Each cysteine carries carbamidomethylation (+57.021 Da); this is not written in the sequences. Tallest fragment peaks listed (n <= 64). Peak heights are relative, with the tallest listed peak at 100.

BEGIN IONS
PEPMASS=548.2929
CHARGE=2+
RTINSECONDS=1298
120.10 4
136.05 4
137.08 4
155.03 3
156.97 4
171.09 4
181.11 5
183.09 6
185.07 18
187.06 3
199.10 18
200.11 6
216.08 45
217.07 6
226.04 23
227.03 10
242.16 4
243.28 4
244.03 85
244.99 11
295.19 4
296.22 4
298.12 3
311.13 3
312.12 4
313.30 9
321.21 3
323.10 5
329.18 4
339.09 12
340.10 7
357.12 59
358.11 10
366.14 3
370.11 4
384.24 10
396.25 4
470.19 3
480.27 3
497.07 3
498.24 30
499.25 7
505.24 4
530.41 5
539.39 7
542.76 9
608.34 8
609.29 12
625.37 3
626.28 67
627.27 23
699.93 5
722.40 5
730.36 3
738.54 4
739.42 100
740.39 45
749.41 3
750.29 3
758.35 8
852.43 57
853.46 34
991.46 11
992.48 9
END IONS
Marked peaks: 185.07 y1 +R(+10); 384.24 y3 +AQ; 498.24 y4 +N; 626.28 y5 +Q; 739.42 y6 +I; 852.43 y7 +I; 244.03 b2 +NE; 357.12 b3 +I; 470.19 b4 +I; 295.19 y2-H2O; 366.14 y3-H2O; 609.29 y5-NH3; 722.40 y6-NH3; 226.04 b2-H2O; 339.09 b3-H2O; 216.08 a2; 329.18 a3; 539.39 parent-H2O(2+); 358.11 b3+i; 499.25 y4+i; 627.27 y5+i; 740.39 y6+i; 853.46 y7+i
Peptide: NEIIQNAQR(+10) - confident, 99%
Theoretical neutral mass: 1094.5708 Da
Share of listed intensity explained: 74%
Backbone bonds with an ion: 6 of 8
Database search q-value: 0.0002
Source protein: DNA-directed RNA polymerase II subunit RPB1 (RPO21, P04050)
Position in protein: 1004-1012
Precursor neutral mass: 1094.571 Da
Residues the ladder does not order: N1-E2, A7-Q8

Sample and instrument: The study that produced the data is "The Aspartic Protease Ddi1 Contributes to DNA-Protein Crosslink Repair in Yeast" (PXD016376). Species of origin: Saccharomyces cerevisiae. Sample conditions: material: chromatin fraction. Proteins were subjected to digestion with trypsin. Mass spectrometer Orbitrap Fusion, fragmentation HCD. Fragment m/z values are accurate only to about 0.5.